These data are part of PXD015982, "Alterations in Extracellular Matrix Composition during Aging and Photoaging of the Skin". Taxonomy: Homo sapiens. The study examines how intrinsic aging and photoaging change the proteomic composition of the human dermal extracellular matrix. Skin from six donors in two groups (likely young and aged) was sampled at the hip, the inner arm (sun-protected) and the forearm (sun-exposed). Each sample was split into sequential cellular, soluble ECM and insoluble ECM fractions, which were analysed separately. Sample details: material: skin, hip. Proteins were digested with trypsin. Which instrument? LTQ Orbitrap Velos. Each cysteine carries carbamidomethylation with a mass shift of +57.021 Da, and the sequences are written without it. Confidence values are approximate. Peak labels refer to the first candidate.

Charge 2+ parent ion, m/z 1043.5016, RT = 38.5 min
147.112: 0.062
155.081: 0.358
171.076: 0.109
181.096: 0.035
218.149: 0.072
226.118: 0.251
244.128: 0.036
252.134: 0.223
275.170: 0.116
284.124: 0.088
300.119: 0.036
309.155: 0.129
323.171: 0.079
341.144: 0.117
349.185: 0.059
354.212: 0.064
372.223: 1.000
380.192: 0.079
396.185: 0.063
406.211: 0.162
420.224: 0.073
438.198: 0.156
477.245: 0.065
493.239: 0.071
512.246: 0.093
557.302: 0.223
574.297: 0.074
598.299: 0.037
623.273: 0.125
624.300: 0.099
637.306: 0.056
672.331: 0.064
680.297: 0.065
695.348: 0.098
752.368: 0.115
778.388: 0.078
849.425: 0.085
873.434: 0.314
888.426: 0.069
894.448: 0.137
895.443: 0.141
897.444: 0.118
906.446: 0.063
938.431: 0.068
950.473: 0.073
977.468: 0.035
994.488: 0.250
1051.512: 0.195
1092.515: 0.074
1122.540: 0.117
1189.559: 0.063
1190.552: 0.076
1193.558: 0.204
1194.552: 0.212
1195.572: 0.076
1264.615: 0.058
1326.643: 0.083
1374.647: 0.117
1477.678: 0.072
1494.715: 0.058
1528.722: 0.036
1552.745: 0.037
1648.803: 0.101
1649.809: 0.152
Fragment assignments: 147.11 is y1, 155.08 is PG internal, 218.15 is y2, 226.12 is QP internal, 252.13 is PGP internal, 275.17 is y3, 284.12 is b3, 309.16 is GPPG internal, 323.17 is PGPA internal, 341.14 is b4, 349.19 is PGPP internal, 354.21 is y4-H2O, 372.22 is y4, 380.19 is PGPAG internal, 406.21 is PGPPG internal, 420.22 is PPGPA internal, 438.20 is b5, 477.25 is PPGPAG internal, 557.30 is y6, 672.33 is y7, 873.43 is y20++, 897.44 is y10, 950.47 is y22++, 977.47 is y11-NH3, 994.49 is y11, 1051.51 is y12, 1092.52 is b13, 1122.54 is y13, 1189.56 is b14, 1326.64 is y15, 1494.72 is y17, 1648.80 is y19, 1649.81 is y19 iso1
Rank 1: GEPGPPGPAGFAGPPGADGQPGAK
Probability: 0.99
Mods: none | Theoretical neutral mass: 2084.9916 Da | Explained intensity: 66% | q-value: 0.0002 | Order not fixed by the main ion series: G1-E2, P6-G7, P8-A9, G10-F11, P15-A17, G19-Q20